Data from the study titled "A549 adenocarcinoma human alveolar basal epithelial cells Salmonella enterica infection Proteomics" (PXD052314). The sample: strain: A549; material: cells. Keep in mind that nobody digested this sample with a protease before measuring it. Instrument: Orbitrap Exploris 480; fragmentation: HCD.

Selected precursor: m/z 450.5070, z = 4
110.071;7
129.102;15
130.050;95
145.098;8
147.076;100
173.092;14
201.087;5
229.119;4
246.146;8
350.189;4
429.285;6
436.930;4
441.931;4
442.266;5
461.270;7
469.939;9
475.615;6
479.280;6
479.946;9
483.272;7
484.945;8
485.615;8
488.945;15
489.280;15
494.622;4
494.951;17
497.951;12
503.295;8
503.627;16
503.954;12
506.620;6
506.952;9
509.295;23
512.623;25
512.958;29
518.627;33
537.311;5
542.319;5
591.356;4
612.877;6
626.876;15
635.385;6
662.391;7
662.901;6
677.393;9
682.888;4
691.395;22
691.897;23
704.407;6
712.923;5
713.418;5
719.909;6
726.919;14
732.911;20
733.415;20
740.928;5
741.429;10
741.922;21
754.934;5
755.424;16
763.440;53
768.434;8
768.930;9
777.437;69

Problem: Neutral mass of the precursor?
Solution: It comes to 1797.999 Da, via (m/z − 1.00728) × 4.

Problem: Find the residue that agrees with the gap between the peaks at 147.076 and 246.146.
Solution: The match is valine (V): gap 99.070, residue mass 99.068.

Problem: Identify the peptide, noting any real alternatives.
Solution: {"KRHNYVRKVAETAVQ": "99%"}

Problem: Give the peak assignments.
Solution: Imm-H at 110.071, y1-NH3 at 130.050, TA-CO internal at 145.098, y1 at 147.076, TA internal at 173.092, AE internal at 201.087, y2-NH3 at 229.119, y2 at 246.146, b5^2 at 350.189, b11^3 at 461.270, b12^3 at 494.951, b13^3 at 518.627, y10-NH3^2 at 542.319, b9^2 at 591.356, b10^2 at 626.876, b11-NH3^2 at 682.888, b11^2 at 691.395, b11^2 iso1 at 691.897, b12-H2O^2 at 732.911, b12-NH3^2 at 733.415, b12^2 at 741.922, b13-H2O^2 at 768.434, b13-NH3^2 at 768.930, b13^2 at 777.437

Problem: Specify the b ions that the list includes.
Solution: b5, b9, b10, b11, b12 and b13.

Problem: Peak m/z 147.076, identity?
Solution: The peak at m/z 147.076 is assigned to y1, which represents the last residue (Q), charge 1+.

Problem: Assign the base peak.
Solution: m/z 147.076 is identified as y1, representing the last residue (Q), charge 1+.